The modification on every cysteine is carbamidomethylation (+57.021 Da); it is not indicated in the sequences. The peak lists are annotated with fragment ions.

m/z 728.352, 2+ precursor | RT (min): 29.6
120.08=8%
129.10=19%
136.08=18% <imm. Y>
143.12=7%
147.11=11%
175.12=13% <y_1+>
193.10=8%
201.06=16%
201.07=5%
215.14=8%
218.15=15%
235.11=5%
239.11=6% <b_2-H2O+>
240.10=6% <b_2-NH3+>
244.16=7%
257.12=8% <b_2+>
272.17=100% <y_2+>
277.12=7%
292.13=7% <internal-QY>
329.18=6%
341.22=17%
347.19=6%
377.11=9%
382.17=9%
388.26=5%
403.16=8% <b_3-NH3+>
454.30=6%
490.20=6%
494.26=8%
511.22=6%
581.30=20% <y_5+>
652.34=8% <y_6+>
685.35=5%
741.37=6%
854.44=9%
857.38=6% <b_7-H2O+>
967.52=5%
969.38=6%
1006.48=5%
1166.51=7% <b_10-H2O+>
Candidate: QQYQQQAPPDPR - fairly confident
Modified residues: none; Elemental formula: C62H94N20O21; Calculated mass: 1454.6902 Da; Matched intensity: 47%; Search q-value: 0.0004; Organism: Tenebrio molitor; Measured neutral mass: 1454.689 Da; Residues the ladder does not order: Y3-Q6, P8-D10

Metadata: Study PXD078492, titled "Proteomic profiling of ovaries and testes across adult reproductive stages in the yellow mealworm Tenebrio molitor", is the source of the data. The analysed material came from Tenebrio molitor. Conditions of this sample: material: ovary; time: 1 days post-eclosion. The digest was prepared with trypsin. How were the spectra acquired? On Q Exactive HF, using HCD.